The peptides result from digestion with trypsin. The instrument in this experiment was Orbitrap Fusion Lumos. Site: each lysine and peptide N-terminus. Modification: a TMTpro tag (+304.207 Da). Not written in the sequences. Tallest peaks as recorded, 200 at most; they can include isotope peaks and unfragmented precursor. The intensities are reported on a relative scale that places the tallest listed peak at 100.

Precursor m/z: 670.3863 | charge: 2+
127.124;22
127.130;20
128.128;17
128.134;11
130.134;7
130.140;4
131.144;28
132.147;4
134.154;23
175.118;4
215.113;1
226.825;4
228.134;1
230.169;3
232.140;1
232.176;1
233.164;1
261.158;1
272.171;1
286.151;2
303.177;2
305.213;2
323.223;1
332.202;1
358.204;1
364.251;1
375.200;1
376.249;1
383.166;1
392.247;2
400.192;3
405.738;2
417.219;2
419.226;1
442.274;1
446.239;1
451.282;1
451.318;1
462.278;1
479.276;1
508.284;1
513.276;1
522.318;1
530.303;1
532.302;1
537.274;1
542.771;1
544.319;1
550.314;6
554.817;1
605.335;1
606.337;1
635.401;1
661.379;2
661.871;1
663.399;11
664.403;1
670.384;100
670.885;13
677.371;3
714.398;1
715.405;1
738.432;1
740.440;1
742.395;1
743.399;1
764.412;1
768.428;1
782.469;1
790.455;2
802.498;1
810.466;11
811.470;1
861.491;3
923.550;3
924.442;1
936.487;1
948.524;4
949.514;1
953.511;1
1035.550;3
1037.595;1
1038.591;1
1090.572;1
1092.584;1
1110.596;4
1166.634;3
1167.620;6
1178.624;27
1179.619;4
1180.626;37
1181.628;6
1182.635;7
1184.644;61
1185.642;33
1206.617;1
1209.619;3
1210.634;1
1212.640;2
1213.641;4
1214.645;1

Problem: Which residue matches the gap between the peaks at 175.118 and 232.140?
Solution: The spacing comes out at 57.022. That corresponds to glycine (G), residue mass 57.021.

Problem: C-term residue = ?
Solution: R = arginine.

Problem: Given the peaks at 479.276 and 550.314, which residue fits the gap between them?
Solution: It works out to 71.038, which fits alanine (A) (residue mass 71.037).

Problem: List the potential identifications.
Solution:
1. SSAIFINAGR | very strong, 99%

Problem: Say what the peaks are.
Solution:
mz,ion
670.384,parent^2+
131.144,reporter
134.154,reporter
127.124,reporter
127.130,reporter
128.128,reporter
670.885,parent^2+ iso1
128.134,reporter
663.399,b4
810.466,b5
130.134,reporter
550.314,b3
130.140,reporter
948.524,y9
132.147,reporter
175.118,y1
677.371,y6
400.192,y4-NH3
861.491,y8
923.550,b6
392.247,b1
417.219,y4
661.379,parent-H2O^2+
303.177,y3
790.455,y7
305.213,cleaved tag
286.151,y3-NH3
530.303,y5
1037.595,b7
479.276,b2
782.469,a5
522.318,a3
635.401,a4
375.200,internal FIN
232.140,y2
215.113,y2-NH3
664.403,b4 iso1
661.871,parent-NH3^2+
364.251,a1
419.226,internal SAIF
513.276,y5-NH3
446.239,internal FINA
811.470,b5 iso1
451.282,a2
532.302,b3-H2O
1038.591,b7 iso1

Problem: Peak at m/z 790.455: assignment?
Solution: Assignment for m/z 790.455: y7, i.e. the last 7 residues (IFINAGR), charge 1+.

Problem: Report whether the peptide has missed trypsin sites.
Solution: None.

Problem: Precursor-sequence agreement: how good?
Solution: Computed m/z 670.3863, giving 0.0 ppm error.

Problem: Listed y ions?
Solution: y1, y2, y3, y4, y5, y6, y7, y8 and y9.